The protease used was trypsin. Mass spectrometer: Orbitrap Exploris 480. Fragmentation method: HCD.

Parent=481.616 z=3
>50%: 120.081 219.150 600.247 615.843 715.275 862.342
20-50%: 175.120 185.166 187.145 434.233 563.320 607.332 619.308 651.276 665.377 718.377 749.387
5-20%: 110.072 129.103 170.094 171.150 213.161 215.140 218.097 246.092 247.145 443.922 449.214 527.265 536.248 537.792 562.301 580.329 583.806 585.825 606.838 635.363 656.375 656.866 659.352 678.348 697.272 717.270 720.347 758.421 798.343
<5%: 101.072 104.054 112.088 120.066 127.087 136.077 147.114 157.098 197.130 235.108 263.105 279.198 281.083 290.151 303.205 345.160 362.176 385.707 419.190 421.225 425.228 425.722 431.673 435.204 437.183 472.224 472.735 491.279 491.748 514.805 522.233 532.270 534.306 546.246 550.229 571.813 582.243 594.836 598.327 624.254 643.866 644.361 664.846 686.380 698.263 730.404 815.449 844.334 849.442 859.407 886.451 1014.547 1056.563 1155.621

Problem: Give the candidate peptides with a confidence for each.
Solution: IVAMGREELLRR (0.98)

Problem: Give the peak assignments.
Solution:
m/z 104.054: immonium M
m/z 112.088: immonium R-17
m/z 175.120: y1
m/z 185.166: a2
m/z 213.161: b2
m/z 279.198: y4^2
m/z 443.922: y11^3
m/z 514.805: y8^2
m/z 571.813: y9-17^2
m/z 580.329: y9^2
m/z 606.838: y10-18^2
m/z 607.332: y10-17^2
m/z 615.843: y10^2
m/z 656.375: y11-18^2
m/z 656.866: y11-17^2
m/z 665.377: y11^2
m/z 886.451: b8
Probable second peptide in the scan: VFDYRDM(ox) (2+, m/z 481.21): b2 247.145, y2 281.083, b3 362.176, y3 437.183, y4 600.247, y5 715.275, y6 862.342